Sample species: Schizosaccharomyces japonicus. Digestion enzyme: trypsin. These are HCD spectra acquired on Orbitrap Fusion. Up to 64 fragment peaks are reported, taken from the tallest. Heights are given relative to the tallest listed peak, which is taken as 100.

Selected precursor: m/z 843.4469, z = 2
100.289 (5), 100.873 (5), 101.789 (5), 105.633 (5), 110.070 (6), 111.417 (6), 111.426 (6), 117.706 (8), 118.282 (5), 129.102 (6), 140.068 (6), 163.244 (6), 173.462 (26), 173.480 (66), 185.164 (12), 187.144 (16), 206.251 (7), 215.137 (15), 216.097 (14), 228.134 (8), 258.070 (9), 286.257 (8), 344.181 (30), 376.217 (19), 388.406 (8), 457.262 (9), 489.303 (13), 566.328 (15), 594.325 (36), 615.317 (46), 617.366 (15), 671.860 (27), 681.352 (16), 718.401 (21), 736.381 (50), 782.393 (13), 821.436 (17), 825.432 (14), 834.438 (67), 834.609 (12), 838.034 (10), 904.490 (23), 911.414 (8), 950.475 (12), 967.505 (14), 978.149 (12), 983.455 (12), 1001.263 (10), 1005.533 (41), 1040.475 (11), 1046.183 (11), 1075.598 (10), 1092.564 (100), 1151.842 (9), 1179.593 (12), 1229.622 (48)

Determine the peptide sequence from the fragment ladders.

Converting the precursor at m/z 843.4469 (2+) to neutral mass gives 1684.879 Da.

y series, reading in from the C-terminus, initial value water plus a proton (19.018):
y? 376.217: +357.199 = a gap (residues unknown)
y? 489.303: +113.086 = L/I
y? 617.366: +128.063 = Q
y? 718.401: +101.035 = T
y? 904.490: +186.089 = W
y? 1005.533: +101.043 = T
y? 1092.564: +87.031 = S
y? 1229.622: +137.058 = H
The last y ion falls 456.26 short of MH+, which corresponds to a gap (residues unknown)

b ladder, read from the N-terminal end, beginning with a proton (1.007):
b2 215.137: +214.130 = possibly L/I + T
b3 344.181: +129.044 = E
b4 457.262: +113.081 = L/I
b5 594.325: +137.063 = H
b6 681.352: +87.027 = S
b7 782.393: +101.041 = T

These singly charged ions give only part of the sequence: <gap 214.130>ELHSTWTQL<gap 357.199>. L = Leu or Ile.

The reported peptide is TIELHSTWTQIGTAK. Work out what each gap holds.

214.130 Da is TI, whose residues add up to 214.132.
357.199 Da is GTAK, whose residues add up to 357.201.
The whole peptide comes to 1684.878 Da, against 1684.879 measured.

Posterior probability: 0.99
Assignments: y10 (1092.564), precursor-H2O 2+ (834.438), y13 2+ (736.381), y11 (1229.622), y11 2+ (615.317), y9 (1005.533), b5 (594.325), b3 (344.181), y12 2+ (671.860), y8 (904.490), y7 (718.401), y4 (376.217), b6 (681.352), a2 (187.144), b2 (215.137), a5 (566.328), y6 (617.366), b7 (782.393), y5 (489.303), b8-H2O (950.475), b10-H2O (1179.593), b4 (457.262), Imm-H (110.070), y1-H2O (129.102)